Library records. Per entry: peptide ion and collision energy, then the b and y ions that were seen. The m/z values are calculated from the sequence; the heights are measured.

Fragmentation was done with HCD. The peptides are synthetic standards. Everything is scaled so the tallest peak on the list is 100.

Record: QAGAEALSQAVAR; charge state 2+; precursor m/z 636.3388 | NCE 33
175.119 15 y1
200.103 25 b2
246.156 15 y2
257.124 9 b3
316.180 1 y6++
328.162 6 b4
345.224 8 y3
416.262 17 y4
457.204 4 b5
528.241 2 b6
544.320 18 y5
631.352 100 y6
641.325 2 b7
744.436 77 y7
815.473 99 y8
944.516 58 y9
1015.553 17 y10
1072.575 81 y11
1143.612 14 y12

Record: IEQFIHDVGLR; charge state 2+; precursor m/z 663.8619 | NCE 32
175.119 13 y1
243.134 26 b2
288.203 1 y2
345.224 13 y3
348.693 18 y6++
371.193 40 b3
405.235 4 y7++
444.293 44 y4
478.769 12 y8++
518.261 18 b4
542.799 21 y9++
559.320 34 y5
607.320 29 y10++
631.345 3 b5
696.379 100 y6
768.404 4 b6
809.463 54 y7
883.431 7 b7
956.531 51 y8
982.499 2 b8
1039.521 2 b9
1084.590 26 y9
1152.605 2 b10
1213.632 6 y10

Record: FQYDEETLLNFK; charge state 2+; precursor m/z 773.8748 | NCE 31
147.113 8 y1
276.134 92 b2
294.181 15 y2
408.224 36 y3
439.198 5 b3
521.308 25 y4
554.225 2 b4
634.392 12 y5
735.440 22 y6
864.483 18 y7
993.525 20 y8
1108.552 39 y9
1271.615 100 y10
1400.637 2 b11

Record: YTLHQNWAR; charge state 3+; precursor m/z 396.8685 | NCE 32
175.119 26 y1
246.156 23 y2
265.118 4 b2
406.202 100 y6++
432.235 15 y3
462.744 9 y7++
513.267 7 y8++
546.278 39 y4
674.337 81 y5
811.396 30 y6

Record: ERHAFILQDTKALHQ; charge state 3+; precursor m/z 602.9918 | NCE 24
147.076 100 y1
284.135 33 y2
286.151 8 b2
321.161 22 b5++
349.203 39 y6++
377.703 61 b6++
397.219 6 y3
406.717 10 y7++
423.210 2 b3
434.245 49 b7++
468.257 18 y4
470.746 20 y8++
494.247 10 b4
498.275 41 b8++
527.288 31 y9++
555.788 29 b9++
583.830 10 y10++
596.352 14 y5
606.312 10 b10++
641.315 37 b5
657.364 4 y11++
670.359 10 b11++
697.399 22 y6
705.878 8 b12++
754.399 51 b6
761.412 8 y13++
762.420 22 b13++
812.426 39 y7
830.950 94 b14++
867.484 22 b7
940.485 29 y8
995.542 6 b8
1053.569 14 y9
1110.569 12 b9

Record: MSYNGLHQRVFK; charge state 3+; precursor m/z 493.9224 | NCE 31
147.113 5 y1
219.080 7 b2
294.181 6 y2
393.250 2 y3
407.738 6 y6++
464.280 1 y7++
492.791 11 y8++
549.812 20 y9++
631.344 38 y10++
674.860 100 y11++
677.409 9 y5
814.468 12 y6
927.552 1 y7
984.574 4 y8
1098.617 3 y9

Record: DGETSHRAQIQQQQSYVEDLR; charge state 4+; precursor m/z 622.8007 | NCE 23
288.203 27 y2
316.174 13 y5++
397.706 13 y6++
403.230 13 y3
451.216 20 b12+++
493.903 40 b13+++
532.273 60 y4
536.589 33 b14+++
548.263 13 b10++
565.600 60 b15+++
612.292 53 b11++
631.341 100 y5
676.321 60 b12++
740.350 60 b13++
794.404 60 y6
804.380 33 b14++
847.896 47 b15++
881.436 73 y7
929.427 20 b16++
1009.495 13 y8

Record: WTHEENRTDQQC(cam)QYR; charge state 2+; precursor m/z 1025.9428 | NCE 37
175.119 37 y1
338.182 8 y2
425.193 13 b3
466.241 6 y3
554.236 6 b4
626.271 8 y4
683.278 7 b5
684.807 28 y10++
749.329 8 y11++
754.330 7 y5
882.389 100 y6
997.416 13 y7
1098.463 22 y8
1169.497 49 b9

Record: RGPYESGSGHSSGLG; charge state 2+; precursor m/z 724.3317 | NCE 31
189.123 3 y2
246.145 2 y3
333.177 2 y4
420.209 5 y5
474.246 3 b4
514.731 46 b10++
557.268 5 y6
558.247 54 b11++
601.763 21 b12++
603.289 10 b5
614.289 3 y7
630.274 100 b13++
686.816 49 b14++
690.321 4 b6
701.321 2 y8
747.342 3 b7
758.343 3 y9
834.374 6 b8
845.375 3 y10
891.396 26 b9
974.417 1 y11
1028.454 22 b10
1115.486 3 b11
1259.540 1 b13
1291.555 1 y14

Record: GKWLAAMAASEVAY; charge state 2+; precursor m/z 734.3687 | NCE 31
182.081 100 y1
186.124 16 b2
253.118 93 y2
352.187 6 y3
372.203 7 b3
379.705 1 b7++
415.223 4 b8++
450.742 5 b9++
485.287 16 b4
494.258 4 b10++
556.324 20 b5
558.779 7 b11++
608.313 4 b12++
627.361 27 b6
643.832 1 b13++
758.402 21 b7
829.439 21 b8
900.476 26 b9
987.508 12 b10
1116.551 37 b11
1215.619 19 b12
1286.656 6 b13

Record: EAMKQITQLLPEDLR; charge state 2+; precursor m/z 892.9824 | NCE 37
175.119 17 y1
201.087 20 b2
288.203 100 y2
332.127 4 b3
403.230 7 y3
460.222 5 b4
588.281 16 b5
629.325 46 y5
701.365 6 b6
727.422 2 y12++
742.409 20 y6
855.493 20 y7
983.552 12 y8
1084.600 47 y9
1197.684 29 y10
1325.742 19 y11
1453.837 1 y12